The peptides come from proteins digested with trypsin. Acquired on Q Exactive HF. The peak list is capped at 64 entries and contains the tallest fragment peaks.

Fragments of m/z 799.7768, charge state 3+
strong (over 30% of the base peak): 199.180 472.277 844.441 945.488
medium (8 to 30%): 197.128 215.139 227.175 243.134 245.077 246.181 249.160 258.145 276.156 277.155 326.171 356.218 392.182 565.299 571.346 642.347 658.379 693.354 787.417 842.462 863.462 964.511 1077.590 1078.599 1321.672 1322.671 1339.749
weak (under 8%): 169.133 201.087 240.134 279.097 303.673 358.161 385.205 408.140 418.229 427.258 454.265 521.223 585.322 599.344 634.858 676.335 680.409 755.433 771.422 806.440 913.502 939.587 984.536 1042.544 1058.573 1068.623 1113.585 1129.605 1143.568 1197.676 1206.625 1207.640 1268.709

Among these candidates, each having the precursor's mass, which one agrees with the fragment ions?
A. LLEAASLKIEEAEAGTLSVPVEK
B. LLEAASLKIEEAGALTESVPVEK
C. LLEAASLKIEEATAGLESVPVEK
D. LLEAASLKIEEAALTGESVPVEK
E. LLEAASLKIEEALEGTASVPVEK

The answer is D, LLEAASLKIEEAALTGESVPVEK. Compare the matched b and y ions: 16 for A, 18 for B, 17 for C, 20 for D and 16 for E.

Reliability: 0.99
Peak annotations: {"y2+": 276.156, "y4+": 472.277, "y5+": 571.346, "y6+": 658.379, "y7+": 787.417, "y8+": 844.441, "y9+": 945.488, "y10+": 1058.573, "y11+": 1129.605, "b2+": 227.175, "b3+": 356.218, "b4+": 427.258, "b6+": 585.322, "b9+": 939.587, "b10+": 1068.623, "b11+": 1197.676, "b11++": 599.344, "b12+": 1268.709, "b12++": 634.858, "b13+": 1339.749, "y2-H2O+": 258.145, "y4-H2O+": 454.265, "y7-H2O++": 385.205, "a2+": 199.180, "internal-VP-CO": 169.133, "internal-VP": 197.128, "internal-EA": 201.087, "internal-LT": 215.139, "internal-LE": 243.134, "internal-PVE": 326.171}
Probable second peptide in the scan: LYDELTGIQFGDVK/2 at m/z 799.41, with y2+ 246.181, b2+ 277.155, b3+ 392.182, y4+ 418.229, b4+ 521.223, y5+ 565.299, y6+ 693.354, y7+ 806.440, y8+ 863.462, y9+ 964.511, y10+ 1077.590, y12+ 1321.672